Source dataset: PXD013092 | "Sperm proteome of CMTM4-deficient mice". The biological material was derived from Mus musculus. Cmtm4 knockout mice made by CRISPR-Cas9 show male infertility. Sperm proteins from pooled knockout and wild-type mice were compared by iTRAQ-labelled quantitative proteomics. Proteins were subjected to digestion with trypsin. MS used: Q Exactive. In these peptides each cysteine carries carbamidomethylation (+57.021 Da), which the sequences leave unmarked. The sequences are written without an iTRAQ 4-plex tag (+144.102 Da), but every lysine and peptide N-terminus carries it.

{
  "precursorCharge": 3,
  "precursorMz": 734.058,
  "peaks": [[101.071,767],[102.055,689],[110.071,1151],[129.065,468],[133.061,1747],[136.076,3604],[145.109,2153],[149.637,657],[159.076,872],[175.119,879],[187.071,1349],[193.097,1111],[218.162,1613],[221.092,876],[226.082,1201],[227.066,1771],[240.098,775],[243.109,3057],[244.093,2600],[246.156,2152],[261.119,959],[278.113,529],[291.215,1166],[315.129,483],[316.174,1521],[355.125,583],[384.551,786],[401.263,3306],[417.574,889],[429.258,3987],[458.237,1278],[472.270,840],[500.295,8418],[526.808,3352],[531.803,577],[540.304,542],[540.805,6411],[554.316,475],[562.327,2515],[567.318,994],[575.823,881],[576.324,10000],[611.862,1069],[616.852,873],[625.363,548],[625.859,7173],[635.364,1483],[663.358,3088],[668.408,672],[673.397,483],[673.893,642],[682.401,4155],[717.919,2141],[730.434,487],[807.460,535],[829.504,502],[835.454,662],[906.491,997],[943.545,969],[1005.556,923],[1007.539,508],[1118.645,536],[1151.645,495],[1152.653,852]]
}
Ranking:
1. TPDKVNHAVLAVGYGEQN, very high, 99%
Mods: only the fixed ones; Elemental formula: C91[13C]6H154N26[15N]2O30; Backbone bonds with an ion: 12 of 17; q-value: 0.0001; Taxon: Mus musculus; Stretches of unproven order: P2-D3, V12-E16
Explained peaks: b(8)++ at 576.32, b(9)++ at 625.86, b(7)++ at 540.81, b(10)++ at 682.40, immonium Y at 136.08, y(2)-H2O at 243.11, y(2)-NH3 at 244.09, cleaved tag at 145.11, b(1) at 246.16, b(11)++ at 717.92, y(1) at 133.06, a(1) at 218.16, int(GE) at 187.07, b(3) at 458.24, immonium H at 110.07, int(GY-CO) at 193.10, b(8)-H2O++ at 567.32, b(6) at 943.55, y(2) at 261.12, int(GY) at 221.09, b(9)-H2O++ at 616.85, int(GE-CO) at 159.08, immonium Q at 101.07, immonium E at 102.06, int(PDKVNH) at 835.45, b(10)-NH3++ at 673.89, b(7)-H2O++ at 531.80, int(GYG) at 278.11, b(5) at 829.50, b(8) at 1151.65, b(4) at 730.43, int(GEQ) at 315.13, b(10)-H2O++ at 673.40